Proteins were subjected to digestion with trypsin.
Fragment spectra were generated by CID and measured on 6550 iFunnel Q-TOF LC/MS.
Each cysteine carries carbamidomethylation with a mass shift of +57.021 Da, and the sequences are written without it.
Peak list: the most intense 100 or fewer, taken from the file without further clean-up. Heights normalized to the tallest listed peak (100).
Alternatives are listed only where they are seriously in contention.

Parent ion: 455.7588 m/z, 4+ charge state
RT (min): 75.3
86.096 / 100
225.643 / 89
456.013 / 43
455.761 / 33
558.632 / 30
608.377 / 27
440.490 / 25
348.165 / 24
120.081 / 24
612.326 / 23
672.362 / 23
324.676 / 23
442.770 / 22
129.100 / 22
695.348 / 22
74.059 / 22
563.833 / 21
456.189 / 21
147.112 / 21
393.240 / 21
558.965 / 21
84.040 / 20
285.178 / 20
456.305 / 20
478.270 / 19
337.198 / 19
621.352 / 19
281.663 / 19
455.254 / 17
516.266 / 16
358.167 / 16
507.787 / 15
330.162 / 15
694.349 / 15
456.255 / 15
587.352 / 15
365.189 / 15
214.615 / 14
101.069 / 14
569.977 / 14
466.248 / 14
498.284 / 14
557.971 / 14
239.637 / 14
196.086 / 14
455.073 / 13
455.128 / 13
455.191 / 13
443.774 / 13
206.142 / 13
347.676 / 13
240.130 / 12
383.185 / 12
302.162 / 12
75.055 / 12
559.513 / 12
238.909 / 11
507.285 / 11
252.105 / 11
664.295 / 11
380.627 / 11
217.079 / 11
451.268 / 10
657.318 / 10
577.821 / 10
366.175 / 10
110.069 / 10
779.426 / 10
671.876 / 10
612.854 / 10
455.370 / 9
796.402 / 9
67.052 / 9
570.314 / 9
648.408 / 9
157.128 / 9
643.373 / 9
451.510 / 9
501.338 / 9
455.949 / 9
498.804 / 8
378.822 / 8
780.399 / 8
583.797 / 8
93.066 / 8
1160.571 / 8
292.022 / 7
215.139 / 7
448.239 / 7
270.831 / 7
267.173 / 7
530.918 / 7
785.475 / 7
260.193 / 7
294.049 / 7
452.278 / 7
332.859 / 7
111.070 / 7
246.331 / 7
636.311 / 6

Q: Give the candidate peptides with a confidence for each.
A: LGHGITDIEVHFLQIK (near certain, 99%)

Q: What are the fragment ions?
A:
86.096: Imm-L/I
558.632: b15+++
348.165: internal EVH-H2O
120.081: Imm-F
442.770: y7++
129.100: y1-H2O
74.059: y1++
563.833: y9++
147.112: y1
393.240: y6++
558.965: b15+++ 13C
478.270: b5
337.198: a4
621.352: y10++
694.349: b7
365.189: b4
498.284: y8-H2O++
239.637: b5++
347.676: b7++
507.285: y8++
366.175: internal EVH
110.069: Imm-H
671.876: y11++
648.408: y5
501.338: y4
785.475: y6
260.193: y2

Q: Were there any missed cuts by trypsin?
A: There are none.

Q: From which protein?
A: Chalcone-flavonone isomerase family protein (CHI3, A0A0M4KLL4), residues 26 to 41; it is shared, with other genes numbering 1.

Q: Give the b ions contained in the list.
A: b4, b5, b7 and b15.

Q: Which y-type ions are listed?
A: y1, y2, y4, y5, y6, y7, y8, y9, y10 and y11.